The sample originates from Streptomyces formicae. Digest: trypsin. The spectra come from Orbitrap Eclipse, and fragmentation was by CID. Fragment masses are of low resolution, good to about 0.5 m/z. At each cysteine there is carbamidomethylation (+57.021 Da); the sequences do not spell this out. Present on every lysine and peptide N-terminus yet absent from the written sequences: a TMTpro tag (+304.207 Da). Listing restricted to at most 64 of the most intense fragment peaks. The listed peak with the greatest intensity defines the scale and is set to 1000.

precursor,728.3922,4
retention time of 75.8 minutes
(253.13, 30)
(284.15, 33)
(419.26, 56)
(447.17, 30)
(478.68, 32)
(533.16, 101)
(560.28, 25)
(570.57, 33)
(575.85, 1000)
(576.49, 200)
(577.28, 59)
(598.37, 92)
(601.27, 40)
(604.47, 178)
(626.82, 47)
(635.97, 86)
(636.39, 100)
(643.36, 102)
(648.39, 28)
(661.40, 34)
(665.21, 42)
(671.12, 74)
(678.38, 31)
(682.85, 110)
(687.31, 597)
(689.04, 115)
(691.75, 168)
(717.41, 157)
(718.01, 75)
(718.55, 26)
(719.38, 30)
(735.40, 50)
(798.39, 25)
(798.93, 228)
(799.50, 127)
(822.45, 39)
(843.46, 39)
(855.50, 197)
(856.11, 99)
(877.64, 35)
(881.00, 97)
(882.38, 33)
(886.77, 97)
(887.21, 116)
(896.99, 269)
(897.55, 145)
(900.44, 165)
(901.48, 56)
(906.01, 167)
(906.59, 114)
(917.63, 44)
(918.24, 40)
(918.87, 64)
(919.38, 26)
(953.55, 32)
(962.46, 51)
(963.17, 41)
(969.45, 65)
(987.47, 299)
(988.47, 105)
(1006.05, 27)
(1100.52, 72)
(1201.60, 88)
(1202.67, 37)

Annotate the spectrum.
[(843.46, "y8"), (900.44, "y9"), (987.47, "y10"), (1100.52, "y11"), (1201.60, "y12"), (601.27, "y12²⁺"), (881.00, "y17²⁺"), (533.16, "b2"), (575.85, "b5²⁺"), (689.04, "b7²⁺"), (717.41, "b8²⁺"), (798.93, "b9²⁺"), (855.50, "b10²⁺"), (906.01, "b11²⁺"), (1006.05, "b13²⁺"), (882.38, "y9-H2O"), (969.45, "y10-H2O"), (896.99, "b11-H2O²⁺"), (901.48, "y9 iso1"), (988.47, "y10 iso1"), (1202.67, "y12 iso1")]

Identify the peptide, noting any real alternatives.
EVGQKPEGYLTISGTSMATPHV
Reliability: 0.99